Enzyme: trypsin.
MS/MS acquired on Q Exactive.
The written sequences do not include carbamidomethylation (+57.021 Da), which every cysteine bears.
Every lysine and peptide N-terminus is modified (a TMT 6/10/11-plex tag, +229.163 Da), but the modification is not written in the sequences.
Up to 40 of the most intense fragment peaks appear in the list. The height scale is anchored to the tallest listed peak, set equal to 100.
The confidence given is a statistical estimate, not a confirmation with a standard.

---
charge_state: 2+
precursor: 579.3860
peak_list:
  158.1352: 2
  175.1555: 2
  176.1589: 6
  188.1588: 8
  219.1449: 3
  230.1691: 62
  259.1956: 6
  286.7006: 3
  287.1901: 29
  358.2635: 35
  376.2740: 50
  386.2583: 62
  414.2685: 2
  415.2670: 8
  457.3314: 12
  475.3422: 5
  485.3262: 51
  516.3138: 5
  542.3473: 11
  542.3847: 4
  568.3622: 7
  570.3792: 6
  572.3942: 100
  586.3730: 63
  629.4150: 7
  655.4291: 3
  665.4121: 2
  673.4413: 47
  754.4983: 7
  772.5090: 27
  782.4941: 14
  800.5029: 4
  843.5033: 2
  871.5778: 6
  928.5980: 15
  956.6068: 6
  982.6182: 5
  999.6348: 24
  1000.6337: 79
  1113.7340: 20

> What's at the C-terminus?
The residue is lysine (K).

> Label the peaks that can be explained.
- 230.17: whole tag
- 259.20: a1
- 287.19: b1
- 358.26: a2
- 376.27: y1
- 386.26: b2
- 457.33: a3
- 475.34: y2
- 485.33: b3
- 568.36: b4-18
- 570.38: precursor-18^2+
- 572.39: y3
- 586.37: b4
- 655.43: y4-18
- 665.41: b5-18
- 673.44: y4
- 754.50: y5-18
- 772.51: y5
- 782.49: b6
- 871.58: y6

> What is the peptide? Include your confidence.
GVVTPVK
ID confidence: secure

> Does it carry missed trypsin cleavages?
No missed sites.

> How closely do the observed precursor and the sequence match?
Error -0.9 ppm vs. calculated m/z 579.3865.